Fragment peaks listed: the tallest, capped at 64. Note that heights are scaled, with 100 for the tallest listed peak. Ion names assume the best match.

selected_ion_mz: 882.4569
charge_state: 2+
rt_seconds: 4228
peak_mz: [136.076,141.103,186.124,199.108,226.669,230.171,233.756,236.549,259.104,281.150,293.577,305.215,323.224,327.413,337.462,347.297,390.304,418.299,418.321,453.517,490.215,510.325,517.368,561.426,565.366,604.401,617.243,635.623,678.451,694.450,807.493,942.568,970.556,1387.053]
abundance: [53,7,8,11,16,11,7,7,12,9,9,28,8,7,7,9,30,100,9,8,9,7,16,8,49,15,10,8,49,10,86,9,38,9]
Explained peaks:
mz,ion
281.150,y2 +VY
418.299,b1 +(tmtpro)-L
565.366,b2 +F
678.451,b3 +I
807.493,b4 +E
970.556,b5 +Y
390.304,a1
942.568,a5
199.108,internal-PT
259.104,internal-SGN
136.076,Y immonium
305.215,whole tag
First choice: (tmtpro)-LFIEYPTGSGNVY
Assignment confidence: secure, 99%
PTMs: a TMTpro tag on the N-terminus
Formula: C77[13C]7H123N15[15N]2O24
Monoisotopic mass: 1762.9102 Da
Mass error: -6.2 ppm
Intensity explained: 70%
Bond coverage: 6 of 12
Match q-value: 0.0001
Source protein: Probable E3 ubiquitin-protein ligase IRF2BPL (IRF2BPL, Q9H1B7)
Protein positions: 419-431
Protein's organism: Homo sapiens
Measured neutral mass: 1762.899 Da
Termini: one end was not made by the enzyme
Residues whose order the peaks leave open: P6-N11, V12-Y13

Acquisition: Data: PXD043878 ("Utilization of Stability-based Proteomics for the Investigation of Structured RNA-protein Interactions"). In terms of species, the sample is from Homo sapiens. Experimental condition: strain: LNCaP; material: nuclear lysate. Digestion of the proteins employed trypsin. Instrument used: Orbitrap Exploris 480. Fragmentation used: HCD.